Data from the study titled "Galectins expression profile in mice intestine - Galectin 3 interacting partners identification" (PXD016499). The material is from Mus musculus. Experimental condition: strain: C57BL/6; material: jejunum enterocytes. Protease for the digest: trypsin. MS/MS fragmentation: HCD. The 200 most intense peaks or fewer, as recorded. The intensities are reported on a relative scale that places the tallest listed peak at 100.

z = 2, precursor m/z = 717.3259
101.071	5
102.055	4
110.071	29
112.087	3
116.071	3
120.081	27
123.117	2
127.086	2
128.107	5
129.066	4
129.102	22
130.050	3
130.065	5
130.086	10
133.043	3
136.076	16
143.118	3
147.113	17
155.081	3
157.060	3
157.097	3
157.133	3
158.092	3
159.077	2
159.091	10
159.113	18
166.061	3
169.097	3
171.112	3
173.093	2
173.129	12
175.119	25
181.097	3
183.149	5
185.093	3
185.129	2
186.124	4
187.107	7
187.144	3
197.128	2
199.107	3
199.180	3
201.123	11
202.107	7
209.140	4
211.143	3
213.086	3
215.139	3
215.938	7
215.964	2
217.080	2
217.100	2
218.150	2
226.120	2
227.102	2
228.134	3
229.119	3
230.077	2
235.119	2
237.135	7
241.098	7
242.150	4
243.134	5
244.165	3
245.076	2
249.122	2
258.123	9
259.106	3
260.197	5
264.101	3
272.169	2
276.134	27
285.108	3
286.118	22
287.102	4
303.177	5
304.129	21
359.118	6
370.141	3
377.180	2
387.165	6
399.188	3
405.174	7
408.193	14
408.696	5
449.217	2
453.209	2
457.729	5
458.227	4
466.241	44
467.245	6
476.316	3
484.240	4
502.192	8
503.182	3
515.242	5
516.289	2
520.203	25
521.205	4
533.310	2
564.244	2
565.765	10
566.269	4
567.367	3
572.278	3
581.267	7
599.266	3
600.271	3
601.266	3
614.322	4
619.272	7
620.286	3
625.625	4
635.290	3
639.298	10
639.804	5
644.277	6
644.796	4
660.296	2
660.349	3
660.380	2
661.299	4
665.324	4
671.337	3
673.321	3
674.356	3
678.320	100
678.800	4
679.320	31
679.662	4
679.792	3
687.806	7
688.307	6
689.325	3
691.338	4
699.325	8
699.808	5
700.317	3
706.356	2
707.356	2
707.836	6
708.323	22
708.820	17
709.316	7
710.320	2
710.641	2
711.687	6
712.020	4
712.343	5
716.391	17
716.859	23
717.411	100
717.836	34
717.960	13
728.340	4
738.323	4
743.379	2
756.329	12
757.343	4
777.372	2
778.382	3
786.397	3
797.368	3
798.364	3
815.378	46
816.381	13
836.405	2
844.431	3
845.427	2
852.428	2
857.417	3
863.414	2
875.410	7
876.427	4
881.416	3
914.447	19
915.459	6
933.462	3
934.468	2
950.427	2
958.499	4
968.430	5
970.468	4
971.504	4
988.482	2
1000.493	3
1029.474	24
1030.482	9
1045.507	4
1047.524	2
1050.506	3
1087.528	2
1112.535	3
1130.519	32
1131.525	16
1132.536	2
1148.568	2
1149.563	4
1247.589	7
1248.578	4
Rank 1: (ac)-NFTDVHPDYGAR
Probability correct: 85%
Lower-ranked matches: something else - 15%
Mods: acetylation on the N-terminus
Formula: C63H88N18O21
Theoretical neutral mass: 1432.6371 Da
Share of listed intensity explained: 51%
Cleavages seen: 10 of 11
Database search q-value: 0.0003
From protein: Catalase (Cat, P24270)
Protein positions: 481-492
Precursor neutral mass: 1432.637 Da
Fragment assignments: 110.071 -> imm. H, 112.087 -> imm. R-NH3, 120.081 -> imm. F, 129.066 -> a1, 136.076 -> imm. Y, 157.060 -> b1, 158.092 -> y1-NH3, 175.119 -> y1, 185.093 -> internal-PD-CO, 209.140 -> internal-VH-CO, 213.086 -> internal-PD, 217.080 -> internal-TD, 235.119 -> internal-HP, 237.135 -> internal-VH, 249.122 -> internal-FT, 276.134 -> a2, 286.118 -> b2-H2O, 287.102 -> b2-NH3, 303.177 -> y3, 304.129 -> b2, 377.180 -> a3, 387.165 -> b3-H2O, 399.188 -> y7-H2O++, 405.174 -> b3, 408.193 -> y7++, 408.696 -> y7++ isotope, 449.217 -> y4-NH3, 453.209 -> internal-TDVH, 457.729 -> y8++, 458.227 -> y8++ isotope, 466.241 -> y4, 467.245 -> y4 isotope, 502.192 -> b4-H2O, 503.182 -> b4-NH3, 515.242 -> y9++, 520.203 -> b4, 521.205 -> b4 isotope, 564.244 -> y5-NH3, 565.765 -> y10++, 566.269 -> y10++ isotope, 581.267 -> y5, 601.266 -> b5-H2O, 619.272 -> b5, 639.298 -> y11++, 639.804 -> y11++ isotope, 661.299 -> y6-NH3, 678.320 -> y6, 679.320 -> y6 isotope, 708.323 -> prec-H2O++, 708.820 -> prec-H2O++ isotope, 709.316 -> prec-H2O++ 2nd isotope, 728.340 -> a6, 738.323 -> b6-H2O, 756.329 -> b6, 797.368 -> y7-H2O, 815.378 -> y7, 816.381 -> y7 isotope, 914.447 -> y8, 1029.474 -> y9, 1030.482 -> y9 isotope, 1130.519 -> y10, 1131.525 -> y10 isotope, 1132.536 -> y10 2nd isotope